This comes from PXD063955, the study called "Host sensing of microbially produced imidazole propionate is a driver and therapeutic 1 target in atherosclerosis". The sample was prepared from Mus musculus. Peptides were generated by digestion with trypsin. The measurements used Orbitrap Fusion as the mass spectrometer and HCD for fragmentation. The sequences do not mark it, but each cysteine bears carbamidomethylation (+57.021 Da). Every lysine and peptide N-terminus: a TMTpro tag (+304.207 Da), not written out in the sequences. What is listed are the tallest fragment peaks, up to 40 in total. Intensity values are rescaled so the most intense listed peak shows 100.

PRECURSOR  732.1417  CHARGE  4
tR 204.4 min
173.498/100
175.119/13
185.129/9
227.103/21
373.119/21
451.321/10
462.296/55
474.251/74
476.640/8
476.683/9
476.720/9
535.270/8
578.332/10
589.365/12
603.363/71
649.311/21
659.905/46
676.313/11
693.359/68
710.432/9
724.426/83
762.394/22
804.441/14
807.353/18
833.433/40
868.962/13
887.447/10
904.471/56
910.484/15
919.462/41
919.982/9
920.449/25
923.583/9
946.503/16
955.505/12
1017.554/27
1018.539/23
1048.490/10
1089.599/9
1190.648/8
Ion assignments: 724.426 (b8++) | 603.363 (b6++) | 904.471 (y8) | 462.296 (b3++) | 659.905 (b7++) | 833.433 (y7) | 1017.554 (y9) | 762.394 (y6) | 649.311 (y5) | 910.484 (b11-H2O++) | 804.441 (b9++) | 868.962 (b10++) | 175.119 (y1) | 887.447 (y8-NH3) | 185.129 (AI internal) | 923.583 (b3) | 535.270 (y4)
Likeliest peptide: DKAPGQLECETAIAALNSCLR (firm, 99%)
Modifications: only the fixed ones | Molecular formula: C111[13C]14H211N31[15N]4O40S2 | Backbone bonds with an ion: 13 of 20 | Protein match: Talin-1 (Tln1, P26039) | Location: 1653-1673 | Protein's organism: Mus musculus | Order not fixed by the main ion series: D1-A3, P4-Q6, T11-A12, S18-L20
Probable co-eluting peptide: AMADPEVQQIMSDPAMR/3 at m/z 732.03, with 474.251 (y4) | 578.332 (b3) | 676.313 (y6) | 693.359 (b4) | 807.353 (y7) | 1048.490 (y9)